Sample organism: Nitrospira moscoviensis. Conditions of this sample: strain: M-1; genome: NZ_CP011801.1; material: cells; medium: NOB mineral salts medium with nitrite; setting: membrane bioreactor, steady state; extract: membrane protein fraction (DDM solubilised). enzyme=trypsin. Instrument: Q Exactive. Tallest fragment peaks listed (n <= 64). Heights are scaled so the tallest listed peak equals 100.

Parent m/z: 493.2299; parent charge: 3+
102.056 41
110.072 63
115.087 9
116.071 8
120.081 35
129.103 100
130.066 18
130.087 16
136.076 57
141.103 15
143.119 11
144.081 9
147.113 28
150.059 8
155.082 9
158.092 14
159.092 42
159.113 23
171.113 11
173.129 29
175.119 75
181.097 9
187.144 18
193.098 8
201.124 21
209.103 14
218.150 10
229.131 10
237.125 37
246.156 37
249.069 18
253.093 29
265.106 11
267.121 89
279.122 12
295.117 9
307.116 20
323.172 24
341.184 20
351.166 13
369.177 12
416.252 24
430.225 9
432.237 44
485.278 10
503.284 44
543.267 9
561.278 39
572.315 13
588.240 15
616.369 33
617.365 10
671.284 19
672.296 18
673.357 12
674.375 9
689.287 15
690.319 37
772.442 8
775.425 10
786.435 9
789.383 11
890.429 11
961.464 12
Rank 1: TYDHATVEEWAR - near certain
Molecular formula: C65H92N18O22
Calculated monoisotopic mass: 1476.6634 Da
Intensity explained: 40%
Bond coverage: 8 of 11
Protein's organism: Nitrospira moscoviensis
Precursor neutral mass: 1476.668 Da
Order not shown by the fragments: T1-H4
Fragment matches: 102.056: imm E, 110.072: imm H, 136.076: imm Y, 158.092: y1-NH3, 159.092: imm W, 175.119: y1, 229.131: y2-NH3, 237.125: a2, 246.156: y2, 432.237: y3, 543.267: y4-H2O, 561.278: y4, 588.240: b5, 671.284: b6-H2O, 689.287: b6, 690.319: y5, 789.383: y6, 890.429: y7, 961.464: y8